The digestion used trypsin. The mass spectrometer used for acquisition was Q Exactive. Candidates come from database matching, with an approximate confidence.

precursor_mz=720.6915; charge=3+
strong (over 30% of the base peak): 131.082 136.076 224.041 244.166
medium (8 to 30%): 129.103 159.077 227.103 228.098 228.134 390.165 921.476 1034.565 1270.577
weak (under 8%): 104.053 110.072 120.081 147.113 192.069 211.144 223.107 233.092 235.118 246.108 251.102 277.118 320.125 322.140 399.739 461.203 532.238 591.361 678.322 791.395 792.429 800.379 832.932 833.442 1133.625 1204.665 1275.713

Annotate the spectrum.
147.113 is y1, 244.166 is y2, 591.361 is y5, 792.429 is y7, 921.476 is y8, 1034.565 is y9, 1133.625 is y10, 1204.665 is y11, 1275.713 is y12, 832.932 is y15++, 159.077 is b2, 322.140 is b3, 129.103 is y1-H2O, 131.082 is a2, 211.144 is internal IP, 223.107 is internal YS-CO, 227.103 is internal PE, 233.092 is internal YS-H2O, 235.118 is internal PH, 251.102 is internal YS, 390.165 is internal PEY, 461.203 is internal PEYA, 532.238 is internal PEYAA, 110.072 is imm(H), 136.076 is imm(Y)

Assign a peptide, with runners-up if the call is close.
SAYSSPEYAAVLESNPHIPK
Confidence in the match: 99%

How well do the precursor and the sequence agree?
Theory gives m/z 720.6918; the error is then -0.4 ppm.

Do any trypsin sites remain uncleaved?
It has none.

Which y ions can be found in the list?
y1, y2, y5, y7, y8, y9, y10, y11, y12 and y15.